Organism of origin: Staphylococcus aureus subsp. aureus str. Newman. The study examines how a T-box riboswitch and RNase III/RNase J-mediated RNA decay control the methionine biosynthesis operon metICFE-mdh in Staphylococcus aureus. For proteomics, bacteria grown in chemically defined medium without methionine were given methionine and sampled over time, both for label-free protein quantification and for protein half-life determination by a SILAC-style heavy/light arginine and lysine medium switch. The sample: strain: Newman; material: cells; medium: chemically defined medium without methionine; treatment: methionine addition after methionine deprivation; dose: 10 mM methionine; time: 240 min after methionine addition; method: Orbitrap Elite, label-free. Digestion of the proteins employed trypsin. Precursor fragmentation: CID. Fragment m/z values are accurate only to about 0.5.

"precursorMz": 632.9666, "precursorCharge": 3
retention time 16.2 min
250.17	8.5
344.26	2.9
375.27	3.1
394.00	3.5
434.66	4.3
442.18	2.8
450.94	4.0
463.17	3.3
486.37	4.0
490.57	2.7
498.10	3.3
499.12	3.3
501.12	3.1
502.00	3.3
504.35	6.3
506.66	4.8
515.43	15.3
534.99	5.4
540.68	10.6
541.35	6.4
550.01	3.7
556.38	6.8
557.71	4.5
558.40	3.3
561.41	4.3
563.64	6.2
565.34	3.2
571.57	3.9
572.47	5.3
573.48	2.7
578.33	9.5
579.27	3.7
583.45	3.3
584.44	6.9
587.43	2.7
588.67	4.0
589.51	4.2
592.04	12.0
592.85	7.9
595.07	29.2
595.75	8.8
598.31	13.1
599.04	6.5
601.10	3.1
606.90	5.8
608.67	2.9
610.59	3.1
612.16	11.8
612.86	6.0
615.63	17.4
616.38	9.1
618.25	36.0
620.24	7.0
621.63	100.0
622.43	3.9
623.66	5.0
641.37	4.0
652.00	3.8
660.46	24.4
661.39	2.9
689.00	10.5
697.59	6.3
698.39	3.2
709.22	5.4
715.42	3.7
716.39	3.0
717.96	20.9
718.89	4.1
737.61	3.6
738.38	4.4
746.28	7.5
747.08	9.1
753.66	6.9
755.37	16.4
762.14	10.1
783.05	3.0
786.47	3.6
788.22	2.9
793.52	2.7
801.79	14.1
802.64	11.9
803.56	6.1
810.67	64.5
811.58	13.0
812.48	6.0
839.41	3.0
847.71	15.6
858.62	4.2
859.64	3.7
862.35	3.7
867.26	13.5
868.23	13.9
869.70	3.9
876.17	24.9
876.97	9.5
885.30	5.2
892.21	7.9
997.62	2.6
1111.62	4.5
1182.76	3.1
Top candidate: NYK[Carbamidomethyl]DHANELNHEVEK (prob. 60%); else [Carbamidomethyl]-NYKDHANELNHEVEK (prob. 15%); else NYKD[Carbamidomethyl]HANELNHEVEK (prob. 10%)
From protein: Uncharacterized protein SAV0968 (SAV0968, Q99VC2)
Explained peaks (first sequence): 250.17: a2; 375.27: y3; 463.17: b3; 504.35: y4; 515.43: b8(2+); 540.68: y13(3+); 578.33: b4; 579.27: b4 13C; 592.04: y10(2+); 595.07: y14(3+); 641.37: y5; 660.46: y11(2+); 715.42: b5; 717.96: y12(2+); 755.37: y6; 762.14: b12(2+); 786.47: b6; 810.67: y13(2+); 868.23: y7; 876.17: b14(2+); 997.62: y8; 1111.62: y9